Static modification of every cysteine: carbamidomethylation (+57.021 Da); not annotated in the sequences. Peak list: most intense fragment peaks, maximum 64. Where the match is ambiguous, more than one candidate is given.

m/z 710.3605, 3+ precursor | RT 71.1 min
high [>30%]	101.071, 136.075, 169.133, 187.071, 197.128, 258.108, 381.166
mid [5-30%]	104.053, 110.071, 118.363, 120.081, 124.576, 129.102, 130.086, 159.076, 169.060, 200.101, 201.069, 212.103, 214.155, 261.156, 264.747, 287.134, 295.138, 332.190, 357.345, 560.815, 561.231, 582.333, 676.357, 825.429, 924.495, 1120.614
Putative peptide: EGAMSAQLGYPVVGWHIANK with an M+1 precursor - 0.90
Chemical formula: C96H146N26O27S
Theoretical neutral mass: 2127.0571 Da
Backbone bonds with an ion: 8 of 19
Protein match: Dystroglycan 1 (DAG1, Q14118)
Location: 283-302
Taxon: Homo sapiens
Order not shown by the fragments: E1-G2, M4-Y10, P11-V12, G14-W15, H16-I17, N19-K20
Peaks accounted for: 101.071 (Q immonium) | 104.053 (M immonium) | 110.071 (H immonium) | 129.102 (y1-H2O) | 130.086 (y1-NH3) | 136.075 (Y immonium) | 159.076 (a2) | 169.060 (b2-H2O) | 169.133 (int. PV-CO) | 187.071 (b2) | 197.128 (int. PV) | 200.101 (int. AQ) | 258.108 (b3) | 261.156 (y2) | 287.134 (int. SAQ) | 332.190 (y3) | 381.166 (int. GWH) | 560.815 (y10++) | 582.333 (y5) | 676.357 (int. PVVGWH) | 825.429 (y7) | 924.495 (y8) | 1120.614 (y10)

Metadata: Organism(s): Homo sapiens. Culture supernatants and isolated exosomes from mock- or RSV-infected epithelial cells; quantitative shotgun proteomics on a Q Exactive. Cleavage enzyme: trypsin. Fragmentation | HCD.